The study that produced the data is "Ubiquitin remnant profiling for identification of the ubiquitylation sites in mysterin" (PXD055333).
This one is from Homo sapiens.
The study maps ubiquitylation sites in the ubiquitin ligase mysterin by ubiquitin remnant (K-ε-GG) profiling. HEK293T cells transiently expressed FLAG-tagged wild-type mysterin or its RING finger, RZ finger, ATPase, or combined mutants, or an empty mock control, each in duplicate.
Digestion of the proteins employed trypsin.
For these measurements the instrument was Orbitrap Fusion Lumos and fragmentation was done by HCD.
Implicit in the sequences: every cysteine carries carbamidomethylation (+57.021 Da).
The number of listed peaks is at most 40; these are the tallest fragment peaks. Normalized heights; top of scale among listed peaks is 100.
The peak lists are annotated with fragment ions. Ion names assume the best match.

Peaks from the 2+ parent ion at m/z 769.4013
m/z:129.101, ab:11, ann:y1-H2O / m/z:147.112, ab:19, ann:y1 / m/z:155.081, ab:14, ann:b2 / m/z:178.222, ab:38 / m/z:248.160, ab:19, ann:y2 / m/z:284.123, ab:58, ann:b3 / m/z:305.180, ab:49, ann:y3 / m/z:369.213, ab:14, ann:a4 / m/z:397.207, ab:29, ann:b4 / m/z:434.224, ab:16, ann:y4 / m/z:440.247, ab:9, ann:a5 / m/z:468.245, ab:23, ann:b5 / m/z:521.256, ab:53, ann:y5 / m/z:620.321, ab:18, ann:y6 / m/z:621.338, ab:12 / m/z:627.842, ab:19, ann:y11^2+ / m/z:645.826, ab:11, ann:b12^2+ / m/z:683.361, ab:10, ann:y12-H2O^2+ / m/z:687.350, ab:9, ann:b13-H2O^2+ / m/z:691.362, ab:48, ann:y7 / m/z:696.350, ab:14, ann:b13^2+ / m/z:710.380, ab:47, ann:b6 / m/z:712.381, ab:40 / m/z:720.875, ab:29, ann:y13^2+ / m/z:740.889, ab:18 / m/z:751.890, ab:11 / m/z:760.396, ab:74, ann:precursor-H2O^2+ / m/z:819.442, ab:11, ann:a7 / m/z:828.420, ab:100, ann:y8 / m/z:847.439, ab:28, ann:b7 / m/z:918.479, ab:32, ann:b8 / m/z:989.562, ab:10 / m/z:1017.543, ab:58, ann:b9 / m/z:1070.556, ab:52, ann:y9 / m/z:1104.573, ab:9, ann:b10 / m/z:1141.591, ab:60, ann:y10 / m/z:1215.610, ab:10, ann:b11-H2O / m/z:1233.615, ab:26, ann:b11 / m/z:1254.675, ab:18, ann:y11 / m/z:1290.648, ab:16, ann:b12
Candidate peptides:
* PGELAK[GG]HAVSEGTK, probability 99%
PTMs: a diglycine remnant of ubiquitin on K6 | Elemental formula: C65H108N20O23 | Precursor mass error: -1.0 ppm | Share of listed intensity explained: 89% | Bonds covered: 13 of 13 | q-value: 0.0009 | Measured neutral mass: 1536.788 Da | Specificity: one end was not made by the enzyme